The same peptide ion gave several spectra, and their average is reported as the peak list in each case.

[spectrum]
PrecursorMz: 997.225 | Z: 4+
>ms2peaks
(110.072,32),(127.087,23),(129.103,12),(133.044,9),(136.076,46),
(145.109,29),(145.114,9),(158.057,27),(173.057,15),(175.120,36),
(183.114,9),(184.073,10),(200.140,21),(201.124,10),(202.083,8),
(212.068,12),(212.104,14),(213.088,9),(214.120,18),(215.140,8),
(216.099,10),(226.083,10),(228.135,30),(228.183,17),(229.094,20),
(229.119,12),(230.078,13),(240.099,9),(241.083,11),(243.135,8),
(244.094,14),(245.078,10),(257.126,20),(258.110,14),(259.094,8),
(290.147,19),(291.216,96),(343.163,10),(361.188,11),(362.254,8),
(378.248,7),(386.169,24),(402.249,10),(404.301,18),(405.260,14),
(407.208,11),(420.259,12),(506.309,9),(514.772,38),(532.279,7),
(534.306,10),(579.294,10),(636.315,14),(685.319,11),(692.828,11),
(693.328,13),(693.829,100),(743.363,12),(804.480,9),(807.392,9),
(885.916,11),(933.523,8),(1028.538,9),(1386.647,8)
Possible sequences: {"[+144.1021]-FDK[+144.1021]AYDENDVQEFVNLC[+57.0215]SSTC[+57.0215]EIEK[+144.1021]LEDR": "90%"}
Elemental formula: C162[13C]9H265N42[15N]3O60S2 | Intensity explained: 38% | Bond coverage: 13 of 28 | Order taken from the database: F1-D2, K3-D6, E12-L16, C17-I23, L26-E27
Fragment ions:
ion	m/z
y1	175.120
y2	290.147
y4	532.279
y5	804.480
y6	933.523
y13++	885.916
b2	407.208
b6	1028.538
b6++	514.772
b7++	579.294
b8++	636.315
b9	1386.647
b9++	693.829
b10++	743.363
b11++	807.392
b9-NH3++	685.319
internal DVQ	343.163
internal FVN	361.188
C(cam) immonium	133.044
Y immonium	136.076
whole tag	145.109

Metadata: Source organism: Plasmodium falciparum. MS/MS fragmentation: HCD.